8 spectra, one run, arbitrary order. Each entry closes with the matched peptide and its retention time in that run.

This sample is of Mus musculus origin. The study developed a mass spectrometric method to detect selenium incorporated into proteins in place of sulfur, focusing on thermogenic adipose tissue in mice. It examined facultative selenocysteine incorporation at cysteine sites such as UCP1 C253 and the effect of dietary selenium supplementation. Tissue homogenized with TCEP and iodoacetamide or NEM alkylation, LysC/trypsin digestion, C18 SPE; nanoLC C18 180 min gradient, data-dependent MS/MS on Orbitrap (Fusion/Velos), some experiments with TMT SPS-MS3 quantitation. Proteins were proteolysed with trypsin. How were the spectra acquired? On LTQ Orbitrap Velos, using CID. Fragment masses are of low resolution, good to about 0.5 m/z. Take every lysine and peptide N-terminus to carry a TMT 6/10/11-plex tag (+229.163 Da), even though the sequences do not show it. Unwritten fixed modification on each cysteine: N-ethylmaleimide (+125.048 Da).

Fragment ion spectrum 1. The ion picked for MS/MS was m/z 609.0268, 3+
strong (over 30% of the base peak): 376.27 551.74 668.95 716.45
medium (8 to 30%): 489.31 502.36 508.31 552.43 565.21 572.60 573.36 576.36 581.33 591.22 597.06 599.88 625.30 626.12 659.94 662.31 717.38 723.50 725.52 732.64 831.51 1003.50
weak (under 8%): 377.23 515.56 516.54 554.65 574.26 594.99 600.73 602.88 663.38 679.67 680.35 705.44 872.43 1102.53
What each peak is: b11-H2O++ = 716.45, y1 = 376.27, b8++ = 551.74, b10++ = 668.95, b3 = 573.36, b11++ = 725.52, b10-H2O++ = 659.94, y4 = 723.50, y3 = 576.36, b7++ = 502.36, b9++ = 625.30, y2 = 489.31, b7 = 1003.50, y1 M+1 = 377.23, b6 = 872.43, y4-H2O = 705.44, b3 M+1 = 574.26, b8 = 1102.53
Proposed peptide: ETLLEGMVFSLK, very high
Elution time: 124.1 minutes

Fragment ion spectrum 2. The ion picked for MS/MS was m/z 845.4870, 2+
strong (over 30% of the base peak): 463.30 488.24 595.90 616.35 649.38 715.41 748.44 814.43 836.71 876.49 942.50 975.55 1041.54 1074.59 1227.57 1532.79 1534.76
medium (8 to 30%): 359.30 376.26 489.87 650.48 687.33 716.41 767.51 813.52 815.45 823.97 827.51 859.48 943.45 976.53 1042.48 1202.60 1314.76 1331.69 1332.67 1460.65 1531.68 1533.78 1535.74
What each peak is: y3 = 649.38, b7 = 1041.54, b5 = 814.43, b6 = 942.50, y6 = 975.55, b4 = 715.41, y5 = 876.49, parent-H2O++ = 836.71, b3 = 616.35, y4 = 748.44, y2 = 463.30, y7 = 1074.59, b8 = 1227.57, b2 = 488.24, y8 = 1202.60, y9 = 1331.69, y1 = 376.26, b5 M+1 = 815.45, y5-NH3 = 859.48, b9 = 1314.76, a4 = 687.33, b7 M+1 = 1042.48, b6 M+1 = 943.45, y3 M+1 = 650.48, b1 or y1-NH3 = 359.30, y6 M+1 = 976.53, y9 M+1 = 1332.67, b4 M+1 = 716.41
Proposed peptide: EEQVVQVWSK, very high
Elution time: 44.1 minutes

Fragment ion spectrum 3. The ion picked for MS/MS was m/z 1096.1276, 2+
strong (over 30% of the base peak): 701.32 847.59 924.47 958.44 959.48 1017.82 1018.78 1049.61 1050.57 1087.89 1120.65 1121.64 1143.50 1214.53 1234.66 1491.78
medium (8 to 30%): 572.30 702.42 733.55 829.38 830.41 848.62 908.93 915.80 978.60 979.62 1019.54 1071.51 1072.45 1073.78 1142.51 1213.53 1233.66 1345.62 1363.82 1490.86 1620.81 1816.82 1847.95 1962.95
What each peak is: y12++ = 924.47, parent-NH3++ = 1087.89, b6 = 958.44, y6 = 1120.65, y5 = 1049.61, b4 = 701.32, y3 = 847.59, b8 = 1142.51, b7 = 1071.51, b12++ = 908.93, y4 = 978.60, y7 = 1233.66, b9 = 1213.53, b4 M+1 = 702.42, b5 = 829.38, y4 M+1 = 979.62, y9 = 1490.86, y3 M+1 = 848.62, y2 = 733.55, b3 = 572.30
Proposed peptide: DNLEQEIAAMNKK, very high
Elution time: 48.0 minutes

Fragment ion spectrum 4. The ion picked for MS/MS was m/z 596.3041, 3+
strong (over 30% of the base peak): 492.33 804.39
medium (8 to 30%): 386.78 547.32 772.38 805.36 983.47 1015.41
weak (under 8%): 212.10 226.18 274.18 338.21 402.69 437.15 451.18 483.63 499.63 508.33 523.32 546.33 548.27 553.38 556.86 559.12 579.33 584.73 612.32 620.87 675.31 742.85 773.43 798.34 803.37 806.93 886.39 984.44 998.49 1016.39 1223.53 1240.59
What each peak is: y8++ = 492.33, b5 = 804.39, y6++ = 386.78, y4 = 547.32, y6 = 772.38, b7 = 1015.41, y8 = 983.47, b5 M+1 = 805.36, b9++ = 620.87, b3 = 546.33, b12++ = 806.93, y4++ = 274.18, b5++ = 402.69, y4 M+1 = 548.27, y6 M+1 = 773.43, b7++ = 508.33, b7-NH3 = 998.49, b7 M+1 = 1016.39, y8 M+1 = 984.44, y7 = 886.39, b9 = 1240.59
Proposed peptide: STQEEPNPQPFQR, very high
Elution time: 18.6 minutes

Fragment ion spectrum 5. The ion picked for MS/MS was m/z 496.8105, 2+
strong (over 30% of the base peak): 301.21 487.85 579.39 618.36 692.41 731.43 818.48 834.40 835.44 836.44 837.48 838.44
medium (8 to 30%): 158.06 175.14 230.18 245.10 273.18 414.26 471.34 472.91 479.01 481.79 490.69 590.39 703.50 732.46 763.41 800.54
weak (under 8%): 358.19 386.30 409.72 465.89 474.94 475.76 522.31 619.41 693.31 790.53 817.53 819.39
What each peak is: parent-H2O++ = 487.85, b5 = 731.43, b4 = 618.36, b6 = 818.48, y6 = 692.41, y5 = 579.39, b1 = 301.21, y1 = 175.14, b2 = 414.26, b3 = 471.34, y2-NH3 = 245.10, a1 = 273.18, b6-H2O = 800.54, a4 = 590.39, y1-NH3 = 158.06, a5 = 703.50, b5 M+1 = 732.46, a2 = 386.30, y3-NH3 = 358.19, a6 = 790.53, b6 M+1 = 819.39, y6 M+1 = 693.31, b4 M+1 = 619.41, y4 = 522.31
Proposed peptide: AIGFLSR, very high
Elution time: 35.7 minutes

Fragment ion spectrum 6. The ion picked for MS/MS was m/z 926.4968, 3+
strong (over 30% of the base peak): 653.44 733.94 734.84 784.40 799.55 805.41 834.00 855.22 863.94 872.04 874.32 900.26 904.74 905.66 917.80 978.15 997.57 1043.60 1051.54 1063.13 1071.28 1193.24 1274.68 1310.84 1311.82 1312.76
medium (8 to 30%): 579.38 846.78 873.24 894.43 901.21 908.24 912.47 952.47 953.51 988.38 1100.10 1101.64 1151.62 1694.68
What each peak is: y15+++ = 733.94, y11++ = 863.94, b12++ = 997.57, b6 = 1051.54, y16++ = 1193.24, y14++ = 1043.60, b9++ = 834.00, y10++ = 799.55, y5 = 784.40, y4 = 653.44, y13++ = 978.15, b4-H2O = 805.41, b13++ = 1063.13, y15++ = 1100.10, y6 = 912.47, b12-H2O++ = 988.38, y6-H2O = 894.43, b2 = 579.38
Proposed peptide: YWLMLDEKEAQQMYGGK, very high
Elution time: 79.9 minutes

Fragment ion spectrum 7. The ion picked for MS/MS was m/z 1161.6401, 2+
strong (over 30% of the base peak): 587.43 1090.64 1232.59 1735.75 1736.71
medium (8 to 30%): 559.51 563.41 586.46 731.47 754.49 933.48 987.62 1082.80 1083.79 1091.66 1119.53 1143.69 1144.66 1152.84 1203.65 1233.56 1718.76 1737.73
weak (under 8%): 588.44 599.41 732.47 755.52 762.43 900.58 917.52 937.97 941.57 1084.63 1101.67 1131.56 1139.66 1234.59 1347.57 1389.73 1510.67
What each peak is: y15 = 1735.75, y11 = 1232.59, b5 = 1090.64, b1 = 587.43, y15 M+1 = 1736.71, y11 M+1 = 1233.56, b5 M+1 = 1091.66, y10 = 1119.53, y9 = 933.48, b13++ = 987.62, a1 = 559.51, b6 = 1203.65, parent-H2O++ = 1152.84, y15-NH3 = 1718.76, b7 = 1389.73, b1 M+1 = 588.44, y12 = 1347.57, y10-H2O = 1101.67, b12++ = 937.97, y13 = 1510.67, y7 = 762.43
Proposed peptide: KPQYDIWGNTVNVSSR, very high
Elution time: 42.1 minutes

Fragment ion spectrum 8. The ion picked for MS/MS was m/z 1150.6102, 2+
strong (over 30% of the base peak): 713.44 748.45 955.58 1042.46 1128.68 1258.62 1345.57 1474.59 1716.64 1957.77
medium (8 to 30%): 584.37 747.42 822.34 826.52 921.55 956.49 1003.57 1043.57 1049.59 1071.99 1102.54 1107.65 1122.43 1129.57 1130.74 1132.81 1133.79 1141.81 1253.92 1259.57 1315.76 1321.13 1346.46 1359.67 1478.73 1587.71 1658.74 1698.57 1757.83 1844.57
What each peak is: y9 = 1042.46, y11 or b9 = 1258.62, b6 = 955.58, y12 = 1345.57, y17 = 1957.77, y13 = 1474.59, b4 = 713.44, y15 = 1716.64, parent-H2O++ = 1141.81, y14 = 1587.71, b5 = 826.52, b13 = 1757.83, y9 M+1 = 1043.57, b3 = 584.37, y12 M+1 = 1346.46, b12 = 1658.74, b6 M+1 = 956.49, b10 = 1359.67
Proposed peptide: ILQEIESTDTACVGPTLR, very high
Elution time: 102.9 minutes